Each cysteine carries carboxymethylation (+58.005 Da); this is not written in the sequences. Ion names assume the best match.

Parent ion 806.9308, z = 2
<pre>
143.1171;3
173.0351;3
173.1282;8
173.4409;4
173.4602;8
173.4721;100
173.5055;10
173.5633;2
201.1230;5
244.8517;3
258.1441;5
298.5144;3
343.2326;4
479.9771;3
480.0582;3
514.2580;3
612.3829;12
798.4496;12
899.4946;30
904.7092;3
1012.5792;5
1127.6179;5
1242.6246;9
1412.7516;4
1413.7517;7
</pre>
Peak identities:
173.1282: a2
201.1230: b2
258.1441: b3
612.3829: y5
798.4496: y7
899.4946: y8
1012.5792: y9
1127.6179: y10
1242.6246: y11
1412.7516: y13
Peptide call: TVGIDDITGEPLVQR
Chance of being right: 99%
Other candidates: none
PTMs: none; Chemical formula: C69H117N19O25; Theoretical neutral mass: 1611.8468 Da; Mass error: +0.2 ppm; Bond coverage: 8 of 14; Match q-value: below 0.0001; Protein: GTP:AMP phosphotransferase AK3, mitochondrial (AK3, A0A8D1W4U1); Residues the ladder does not order: T1-V2, G9-E10, P11-R15

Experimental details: Material from Sus scrofa was analysed. Experimental condition: material: vocal fold; treatment: native (not decellularized). Proteins were subjected to digestion with trypsin. Instrument for these spectra: Orbitrap Fusion.